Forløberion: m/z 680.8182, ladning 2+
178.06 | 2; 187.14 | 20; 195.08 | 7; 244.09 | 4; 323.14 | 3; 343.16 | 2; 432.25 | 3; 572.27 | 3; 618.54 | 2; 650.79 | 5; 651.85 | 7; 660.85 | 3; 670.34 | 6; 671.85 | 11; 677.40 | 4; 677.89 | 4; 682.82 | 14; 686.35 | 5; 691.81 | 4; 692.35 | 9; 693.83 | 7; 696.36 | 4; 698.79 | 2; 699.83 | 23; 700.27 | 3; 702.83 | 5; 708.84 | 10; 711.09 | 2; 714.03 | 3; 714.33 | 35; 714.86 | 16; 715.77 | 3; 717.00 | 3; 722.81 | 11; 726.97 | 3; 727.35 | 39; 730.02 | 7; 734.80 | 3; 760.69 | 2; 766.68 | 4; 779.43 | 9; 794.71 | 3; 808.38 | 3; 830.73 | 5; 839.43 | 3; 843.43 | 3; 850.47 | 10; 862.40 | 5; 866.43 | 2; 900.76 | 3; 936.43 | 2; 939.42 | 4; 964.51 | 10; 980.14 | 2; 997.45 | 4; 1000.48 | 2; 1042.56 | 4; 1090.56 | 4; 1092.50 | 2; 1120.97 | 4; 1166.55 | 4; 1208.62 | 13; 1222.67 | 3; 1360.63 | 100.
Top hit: GHQVMDFIEER
Confidence: highly likely, 90%
Modified residues: none; Precursor mass error: -1.7 ppm; Backbone bonds with an ion: 3 of 10; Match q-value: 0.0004; Observed mass: 1359.622 Da; Residues the ladder does not order: G1-H2, Q3-V4, D6-R11
Labelled peaks: prec+ 1360.63; b2+ 195.08; y7+ 939.42; y9+ 1166.55; y6+ 808.38

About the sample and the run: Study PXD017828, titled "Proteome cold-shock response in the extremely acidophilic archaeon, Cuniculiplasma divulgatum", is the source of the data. The sample was obtained from Cuniculiplasma divulgatum. Sample conditions: strain: S5 (JCM 30642T); material: cells; medium: modified DSMZ medium 88. Cleavage enzyme: trypsin.